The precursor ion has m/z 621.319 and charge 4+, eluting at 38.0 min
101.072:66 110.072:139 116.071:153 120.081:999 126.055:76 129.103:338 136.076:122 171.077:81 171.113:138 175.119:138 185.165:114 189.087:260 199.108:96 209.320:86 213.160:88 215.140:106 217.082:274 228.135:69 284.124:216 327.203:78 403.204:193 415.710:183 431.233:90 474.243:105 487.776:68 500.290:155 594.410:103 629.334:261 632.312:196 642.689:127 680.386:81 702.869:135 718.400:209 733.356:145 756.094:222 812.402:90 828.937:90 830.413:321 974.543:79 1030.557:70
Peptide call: KELGPAHQLPADFFTPTGTAGGNR
Match probability: 0.90
PTMs: none
Assigned peaks:
175.119	y1+
403.204	y4+
474.243	y5+
632.312	y7+
733.356	y8+
830.413	y9+
415.710	y9++
431.233	b8++
974.543	b9+
487.776	b9++
629.334	b12++
702.869	b13++
812.402	y9-H2O+
171.113	internal LG
199.108	internal TP
284.124	internal PAD
101.072	imm(Q)
110.072	imm(H)
120.081	imm(F)

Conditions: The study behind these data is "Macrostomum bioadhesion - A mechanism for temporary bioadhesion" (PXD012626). organism=Macrostomum lignano. Recorded for this sample: strain: DV1; material: tail tissue; extract: deglycosylated. Proteolytic enzyme: Lys-N. Instrument = Q Exactive; fragmentation = HCD.